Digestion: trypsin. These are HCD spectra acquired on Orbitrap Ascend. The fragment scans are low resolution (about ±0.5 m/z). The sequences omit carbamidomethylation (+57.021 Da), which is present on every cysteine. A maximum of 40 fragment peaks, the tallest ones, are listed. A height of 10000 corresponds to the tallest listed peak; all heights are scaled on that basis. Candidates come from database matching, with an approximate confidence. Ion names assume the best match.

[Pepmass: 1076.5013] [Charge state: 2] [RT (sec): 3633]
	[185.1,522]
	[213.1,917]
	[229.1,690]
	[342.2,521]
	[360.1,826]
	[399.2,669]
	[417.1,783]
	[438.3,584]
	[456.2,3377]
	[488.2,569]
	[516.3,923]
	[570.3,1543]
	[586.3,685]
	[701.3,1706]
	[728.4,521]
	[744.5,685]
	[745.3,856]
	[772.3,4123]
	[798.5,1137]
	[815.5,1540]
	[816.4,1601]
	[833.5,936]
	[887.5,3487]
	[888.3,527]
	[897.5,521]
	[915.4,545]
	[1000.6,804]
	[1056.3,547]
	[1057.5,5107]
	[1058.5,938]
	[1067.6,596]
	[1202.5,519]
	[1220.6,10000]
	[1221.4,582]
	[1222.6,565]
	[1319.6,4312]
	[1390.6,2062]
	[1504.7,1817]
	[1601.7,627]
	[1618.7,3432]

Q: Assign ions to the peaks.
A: 1220.6 [y(11)], 1057.5 [y(10)], 1319.6 [y(12)], 772.3 [y(7)], 887.5 [y(8)], 1618.7 [y(15)], 456.2 [y(4)], 1390.6 [y(13)], 1504.7 [y(14)], 701.3 [y(6)], 816.4 [b(8)-NH3], 570.3 [y(5)], 815.5 [b(8)-H2O], 1058.5 [y(10)+i], 833.5 [b(8)], 516.3 [b(5)-H2O], 213.1 [b(2)-H2O], 745.3 [b(7)-NH3], 360.1 [b(3)-H2O], 1000.6 [y(9)], 417.1 [b(4)-H2O], 1601.7 [y(15)-NH3], 438.3 [y(4)-H2O], 1221.4 [y(11)+i], 915.4 [b(9)-NH3], 888.3 [y(8)+i], 185.1 [y(1)], 342.2 [y(3)-NH3], 1202.5 [y(11)-H2O]

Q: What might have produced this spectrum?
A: ETFGVNNAVYGIDAMNPSSR(+10)
Estimated confidence: almost certain, 99%

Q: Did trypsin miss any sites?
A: None.

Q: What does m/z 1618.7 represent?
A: That's y(15) at m/z 1618.7, in other words the last 15 residues (NNAVYGIDAMNPSSR), charge 1+.